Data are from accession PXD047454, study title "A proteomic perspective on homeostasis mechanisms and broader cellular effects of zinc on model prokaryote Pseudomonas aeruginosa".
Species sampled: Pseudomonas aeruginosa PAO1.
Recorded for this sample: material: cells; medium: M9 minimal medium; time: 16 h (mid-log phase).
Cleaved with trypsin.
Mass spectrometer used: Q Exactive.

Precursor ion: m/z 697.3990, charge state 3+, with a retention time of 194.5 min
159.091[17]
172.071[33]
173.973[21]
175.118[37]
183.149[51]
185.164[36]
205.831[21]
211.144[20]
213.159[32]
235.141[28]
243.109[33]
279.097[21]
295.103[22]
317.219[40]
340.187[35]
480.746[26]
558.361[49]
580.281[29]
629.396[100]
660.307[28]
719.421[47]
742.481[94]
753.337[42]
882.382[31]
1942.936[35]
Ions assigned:
629.396,y7
742.481,y8
183.149,LP-CO internal
558.361,y6
719.421,y14 2+
317.219,y3
185.164,VL-CO internal
340.187,PLE internal
172.071,b2
243.109,b3
213.159,VL internal
211.144,LP internal
Hits:
1) GNASLPLPLEEQVLAGAIGLK 90%
Modifications: none
Elemental formula: C94H160N24O29
Monoisotopic mass: 2089.1783 Da
Mass error: -1.5 ppm
Protein: Urease subunit alpha (ureC, Q9HUU5)
Residues: 196-216
Neutral mass: 2089.175 Da
Order not shown by the fragments: G1-N2, S4-L7, P8-V13, G16-I18, G19-K21